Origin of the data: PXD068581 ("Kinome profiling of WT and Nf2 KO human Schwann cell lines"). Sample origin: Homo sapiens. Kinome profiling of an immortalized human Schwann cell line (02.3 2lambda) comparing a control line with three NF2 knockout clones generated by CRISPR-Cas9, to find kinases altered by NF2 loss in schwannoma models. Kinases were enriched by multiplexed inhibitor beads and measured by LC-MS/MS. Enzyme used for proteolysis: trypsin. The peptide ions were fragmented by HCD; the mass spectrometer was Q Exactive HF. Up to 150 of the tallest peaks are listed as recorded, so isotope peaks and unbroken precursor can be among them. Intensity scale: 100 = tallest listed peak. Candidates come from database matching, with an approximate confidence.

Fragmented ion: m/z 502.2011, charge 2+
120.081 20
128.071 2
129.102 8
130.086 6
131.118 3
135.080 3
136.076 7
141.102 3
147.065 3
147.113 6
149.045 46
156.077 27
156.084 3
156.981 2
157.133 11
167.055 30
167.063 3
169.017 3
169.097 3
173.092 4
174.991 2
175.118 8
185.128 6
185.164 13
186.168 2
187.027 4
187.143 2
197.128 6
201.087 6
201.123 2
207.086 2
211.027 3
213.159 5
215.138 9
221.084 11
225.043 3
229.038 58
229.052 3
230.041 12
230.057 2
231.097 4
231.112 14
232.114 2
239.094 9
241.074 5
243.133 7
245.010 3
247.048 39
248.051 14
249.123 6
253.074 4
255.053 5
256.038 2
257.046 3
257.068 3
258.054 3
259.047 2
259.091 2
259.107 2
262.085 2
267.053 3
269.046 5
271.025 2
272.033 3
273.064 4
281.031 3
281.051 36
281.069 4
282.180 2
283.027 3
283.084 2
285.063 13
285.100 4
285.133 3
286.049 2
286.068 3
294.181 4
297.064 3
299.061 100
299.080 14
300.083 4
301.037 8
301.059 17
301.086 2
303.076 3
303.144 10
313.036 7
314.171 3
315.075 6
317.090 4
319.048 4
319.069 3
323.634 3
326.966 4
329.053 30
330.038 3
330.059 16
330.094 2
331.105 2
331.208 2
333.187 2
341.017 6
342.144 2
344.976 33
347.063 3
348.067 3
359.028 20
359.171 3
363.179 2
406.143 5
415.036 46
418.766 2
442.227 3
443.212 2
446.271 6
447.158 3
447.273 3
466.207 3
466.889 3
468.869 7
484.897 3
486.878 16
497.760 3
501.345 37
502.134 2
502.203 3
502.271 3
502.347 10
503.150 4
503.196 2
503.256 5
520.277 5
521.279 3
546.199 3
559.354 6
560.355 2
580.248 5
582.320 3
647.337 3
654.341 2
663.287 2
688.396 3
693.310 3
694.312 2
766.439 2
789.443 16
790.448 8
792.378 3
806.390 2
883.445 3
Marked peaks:
  156.077 y1+ +H
  303.144 y2+ +F
  466.207 y3+ +Y
  580.248 y4+ +N
  285.133 y2-H2O+
  663.287 y5-CH4SO+
  259.107 b2-H2O+
  406.143 b3-H2O+
  249.123 a2+
  502.203 precursor++
  120.081 imm. F
  136.076 imm. Y
Top candidate: EFM[Oxidation]NYFH
Confidence in the match: 0.55